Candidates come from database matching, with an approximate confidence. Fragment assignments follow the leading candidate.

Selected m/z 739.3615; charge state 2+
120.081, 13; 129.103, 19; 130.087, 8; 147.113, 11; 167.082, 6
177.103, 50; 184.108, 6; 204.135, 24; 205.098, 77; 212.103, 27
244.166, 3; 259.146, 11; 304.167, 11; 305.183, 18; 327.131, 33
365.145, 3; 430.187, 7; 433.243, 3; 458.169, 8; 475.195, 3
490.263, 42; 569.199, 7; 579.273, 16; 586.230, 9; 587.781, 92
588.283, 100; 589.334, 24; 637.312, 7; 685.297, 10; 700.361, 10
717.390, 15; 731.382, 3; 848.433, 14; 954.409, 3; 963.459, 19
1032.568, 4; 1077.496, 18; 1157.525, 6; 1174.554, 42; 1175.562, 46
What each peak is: 147.113 is y1 +K; 204.135 is y2 +G; 305.183 is y3 +T; 433.243 is y4 +Q; 490.263 is y5 +G; 589.334 is y6 +V; 717.390 is y7 +Q; 848.433 is y8 +M; 963.459 is y9 +D; 1077.496 is y10 +N; 1174.554 is y11 +P; 587.781 is y11^2; 637.312 is y12^2 +V; 205.098 is b2 +GF; 304.167 is b3 +V; 129.103 is y1-18; 130.087 is y1-17; 700.361 is y7-17; 1157.525 is y11-17; 579.273 is y11-17^2; 177.103 is a2; 184.108 is internal-PN-28; 212.103 is internal-PN; 327.131 is internal-PND; 458.169 is internal-PNDM; 586.230 is internal-PNDMQ; 685.297 is internal-PNDMQV; 120.081 is imm F; 588.283 is y11^2+i; 1175.562 is y11+i
Potential peptides:
- GFVPNDMQVGQTGK (0.99)
Modified residues: none
Formula: C63H100N18O21S
Theoretical neutral mass: 1476.7031 Da
Error: +3.6 ppm
Source protein: Electron transfer flavoprotein subunit alpha, mitochondrial (ETFA, P13804)
Residues: 255-268
Order not shown by the fragments: G1-F2

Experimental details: The sample was taken from Homo sapiens. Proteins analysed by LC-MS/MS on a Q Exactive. Conditions of this sample: method: Q Exactive, LC-MS/MS. Ions fragmented via HCD.